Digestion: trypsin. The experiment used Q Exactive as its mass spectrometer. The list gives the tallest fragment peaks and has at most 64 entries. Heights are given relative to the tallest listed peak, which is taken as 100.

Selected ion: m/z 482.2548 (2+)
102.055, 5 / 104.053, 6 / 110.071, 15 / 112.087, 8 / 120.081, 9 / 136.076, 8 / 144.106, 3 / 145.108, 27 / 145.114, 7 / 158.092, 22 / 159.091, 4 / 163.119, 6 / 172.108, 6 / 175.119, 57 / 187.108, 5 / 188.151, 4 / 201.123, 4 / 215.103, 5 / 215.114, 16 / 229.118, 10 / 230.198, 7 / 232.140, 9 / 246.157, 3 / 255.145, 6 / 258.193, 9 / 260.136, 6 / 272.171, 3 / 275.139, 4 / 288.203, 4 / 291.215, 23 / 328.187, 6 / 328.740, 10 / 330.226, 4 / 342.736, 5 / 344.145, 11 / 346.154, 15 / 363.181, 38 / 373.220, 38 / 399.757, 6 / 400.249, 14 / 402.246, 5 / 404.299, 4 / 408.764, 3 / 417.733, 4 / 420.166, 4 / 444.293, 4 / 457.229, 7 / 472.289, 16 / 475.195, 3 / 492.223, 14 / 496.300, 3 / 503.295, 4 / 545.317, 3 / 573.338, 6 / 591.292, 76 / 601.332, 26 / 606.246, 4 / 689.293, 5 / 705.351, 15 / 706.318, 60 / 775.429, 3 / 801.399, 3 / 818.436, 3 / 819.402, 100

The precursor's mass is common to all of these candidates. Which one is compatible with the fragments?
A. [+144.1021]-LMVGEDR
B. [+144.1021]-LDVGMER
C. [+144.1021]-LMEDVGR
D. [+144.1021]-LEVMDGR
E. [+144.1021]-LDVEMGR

Result: E, [+144.1021]-LDVEMGR.

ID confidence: 0.99
Assigned peaks: 102.055 = immonium E, 104.053 = immonium M, 112.087 = immonium R-NH3, 145.108 = intact tag, 158.092 = y1-NH3, 175.119 = y1, 187.108 = int. DV-CO, 201.123 = int. VE-CO, 215.103 = int. DV, 215.114 = y2-NH3, 229.118 = int. VE, 230.198 = a1, 232.140 = y2, 258.193 = b1, 344.145 = int. DVE, 346.154 = y3-NH3, 363.181 = y3, 373.220 = b2, 444.293 = a3, 472.289 = b3, 475.195 = y4-NH3, 492.223 = y4, 573.338 = a4, 591.292 = y5, 601.332 = b4, 689.293 = y6-NH3, 706.318 = y6